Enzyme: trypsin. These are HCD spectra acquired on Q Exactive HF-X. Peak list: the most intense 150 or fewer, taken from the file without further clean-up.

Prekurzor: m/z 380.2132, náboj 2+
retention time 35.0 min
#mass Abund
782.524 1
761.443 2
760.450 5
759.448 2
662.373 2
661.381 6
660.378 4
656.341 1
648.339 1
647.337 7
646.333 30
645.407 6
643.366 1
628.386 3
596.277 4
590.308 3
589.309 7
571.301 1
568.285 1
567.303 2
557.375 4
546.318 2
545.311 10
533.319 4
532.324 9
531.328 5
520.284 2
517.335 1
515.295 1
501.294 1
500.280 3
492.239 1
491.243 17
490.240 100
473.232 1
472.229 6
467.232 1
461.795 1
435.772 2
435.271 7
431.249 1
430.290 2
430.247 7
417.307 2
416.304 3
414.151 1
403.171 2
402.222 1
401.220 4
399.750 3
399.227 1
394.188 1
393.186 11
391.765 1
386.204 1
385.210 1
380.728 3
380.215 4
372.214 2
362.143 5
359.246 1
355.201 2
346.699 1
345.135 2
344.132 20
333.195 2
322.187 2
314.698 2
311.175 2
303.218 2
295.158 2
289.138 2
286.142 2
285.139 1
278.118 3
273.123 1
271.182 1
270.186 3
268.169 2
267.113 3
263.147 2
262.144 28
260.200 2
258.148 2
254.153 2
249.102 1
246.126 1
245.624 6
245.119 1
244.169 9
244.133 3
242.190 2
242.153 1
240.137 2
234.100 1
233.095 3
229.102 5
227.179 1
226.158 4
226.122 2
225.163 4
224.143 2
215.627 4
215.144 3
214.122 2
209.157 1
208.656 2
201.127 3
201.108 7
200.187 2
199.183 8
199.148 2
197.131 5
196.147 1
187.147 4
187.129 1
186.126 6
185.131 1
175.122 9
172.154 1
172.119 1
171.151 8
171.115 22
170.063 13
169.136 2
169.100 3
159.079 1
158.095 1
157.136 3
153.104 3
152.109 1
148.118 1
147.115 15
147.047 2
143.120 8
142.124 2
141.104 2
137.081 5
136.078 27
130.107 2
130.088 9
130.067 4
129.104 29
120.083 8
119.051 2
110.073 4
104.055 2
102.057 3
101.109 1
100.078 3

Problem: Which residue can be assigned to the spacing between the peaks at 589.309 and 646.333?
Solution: The gap equals 57.024 and corresponds to glycine (G), which has a residue mass of 57.021.

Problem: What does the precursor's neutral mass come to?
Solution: 758.412 Da. Working: subtract the proton mass 1.00728 from the m/z, then multiply by 2.

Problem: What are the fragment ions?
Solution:
K immonium: 101.109
M immonium: 104.055
y1-H2O: 129.104
y1-NH3: 130.088
y1-H2O iso1: 130.107
a2: 143.120
y1: 147.115
y1 iso1: 148.118
b2-H2O: 153.104
int VP-CO: 169.136
b2: 171.115
b2 iso1: 172.119
int VP: 197.131
int PM-CO: 201.108
int PM: 229.102
a3: 242.190
y2-H2O: 244.133
y2-NH3: 245.119
y4²⁺: 245.624
y4²⁺ iso1: 246.126
int GVP: 254.153
y2: 262.144
y2 iso1: 263.147
b3: 270.186
y5²⁺: 295.158
int PMD: 344.132
int PMD iso1: 345.135
parent²⁺: 380.215
y3: 393.186
y3 iso1: 394.188
y4-H2O: 472.229
y4-H2O iso1: 473.232
y4: 490.240
y4 iso1: 491.243
y5-H2O: 571.301
y5: 589.309
y5 iso1: 590.308
y6: 646.333
y6 iso1: 647.337
y6 iso2: 648.339

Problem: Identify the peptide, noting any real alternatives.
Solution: LGVPMDK 99%

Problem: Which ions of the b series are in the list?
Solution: b2 and b3.

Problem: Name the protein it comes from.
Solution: LexA repressor (lexA, A0A2R8A0E7, Carnobacterium divergens), residues 77 to 83.